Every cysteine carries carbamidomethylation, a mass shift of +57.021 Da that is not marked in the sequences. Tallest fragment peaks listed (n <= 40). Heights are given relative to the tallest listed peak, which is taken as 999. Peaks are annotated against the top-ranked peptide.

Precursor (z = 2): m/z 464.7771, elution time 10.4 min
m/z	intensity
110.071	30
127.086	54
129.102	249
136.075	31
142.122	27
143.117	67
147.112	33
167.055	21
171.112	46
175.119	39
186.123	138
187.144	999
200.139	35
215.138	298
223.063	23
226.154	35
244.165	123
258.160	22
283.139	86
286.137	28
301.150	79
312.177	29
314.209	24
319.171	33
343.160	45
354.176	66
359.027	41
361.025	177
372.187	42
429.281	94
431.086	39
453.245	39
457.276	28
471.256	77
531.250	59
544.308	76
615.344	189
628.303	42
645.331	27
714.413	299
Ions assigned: {"y(1) +K": 147.112, "y(2) +P": 244.165, "y(4) +GK": 429.281, "y(5) +D": 544.308, "y(6) +A": 615.344, "y(7) +V": 714.413, "b(2) +TI": 215.138, "b(3) +V": 314.209, "y(1)-H2O": 129.102, "y(2)-H2O": 226.154, "a(2)": 187.144, "int. VA-CO": 143.117, "int. VA": 171.112, "int. GK": 186.123, "int. VAD": 286.137, "int. DGK": 301.150, "int. VADG": 343.160, "int. ADGK": 372.187}
Candidates, best first:
1) TIVADGKPK, probability 99%
Elemental formula: C41H73N11O13
Monoisotopic mass: 927.5389 Da
Error: +0.8 ppm
Explained intensity: 74%
Backbone bonds with an ion: 6 of 8
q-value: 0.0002

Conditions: The protease here was trypsin. Run on Q Exactive, fragmented with HCD.